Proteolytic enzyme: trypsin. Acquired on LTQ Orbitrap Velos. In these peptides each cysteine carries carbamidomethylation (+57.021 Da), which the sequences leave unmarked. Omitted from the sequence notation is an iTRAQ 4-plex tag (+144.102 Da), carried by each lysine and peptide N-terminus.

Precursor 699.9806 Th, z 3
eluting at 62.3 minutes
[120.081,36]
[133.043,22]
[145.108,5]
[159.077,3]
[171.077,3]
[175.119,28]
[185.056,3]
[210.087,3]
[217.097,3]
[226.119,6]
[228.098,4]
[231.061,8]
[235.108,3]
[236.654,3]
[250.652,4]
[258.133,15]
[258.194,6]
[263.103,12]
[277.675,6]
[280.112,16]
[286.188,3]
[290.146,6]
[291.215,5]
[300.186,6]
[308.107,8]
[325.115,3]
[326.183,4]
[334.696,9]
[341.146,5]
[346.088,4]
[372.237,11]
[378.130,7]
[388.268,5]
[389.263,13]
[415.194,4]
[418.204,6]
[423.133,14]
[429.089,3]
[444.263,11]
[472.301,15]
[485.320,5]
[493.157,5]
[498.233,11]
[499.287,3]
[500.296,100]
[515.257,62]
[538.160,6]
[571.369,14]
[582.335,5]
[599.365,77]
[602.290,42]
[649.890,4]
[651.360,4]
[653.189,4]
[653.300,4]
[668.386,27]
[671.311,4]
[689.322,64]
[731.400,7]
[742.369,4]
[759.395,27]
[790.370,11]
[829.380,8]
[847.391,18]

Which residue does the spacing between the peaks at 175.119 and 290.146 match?
The residue matching the gap of 115.027 is aspartate (D), residue mass 115.027.

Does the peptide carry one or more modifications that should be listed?
The answer is no.

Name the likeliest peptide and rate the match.
LNQVCFDDDGTSSPQDR (0.99)

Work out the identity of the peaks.
175.119 y1, 290.146 y2, 418.204 y3, 515.257 y4, 258.133 y4++, 602.290 y5, 689.322 y6, 790.370 y7, 847.391 y8, 258.194 b1, 372.237 b2, 500.296 b3, 599.365 b4, 759.395 b5, 498.233 y4-NH3, 671.311 y6-H2O, 829.380 y8-H2O, 415.194 y8-H2O++, 582.335 b4-NH3, 742.369 b5-NH3, 472.301 a3, 571.369 a4, 731.400 a5, 159.077 int. GT, 226.119 int. PQ, 231.061 int. DD, 235.108 int. FD-CO, 263.103 int. FD, 280.112 int. CF-CO, 308.107 int. CF, 341.146 int. PQD, 346.088 int. DDD, 378.130 int. FDD, 423.133 int. CFD, 493.157 int. FDDD, 538.160 int. CFDD, 120.081 imm F, 133.043 imm C(cam), 145.108 intact tag

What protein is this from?
Nuclear pore complex protein Nup93 (NUP93, Q8N1F7), residues 418 to 434.

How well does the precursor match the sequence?
Theory gives m/z 699.9803; the error is then +0.4 ppm.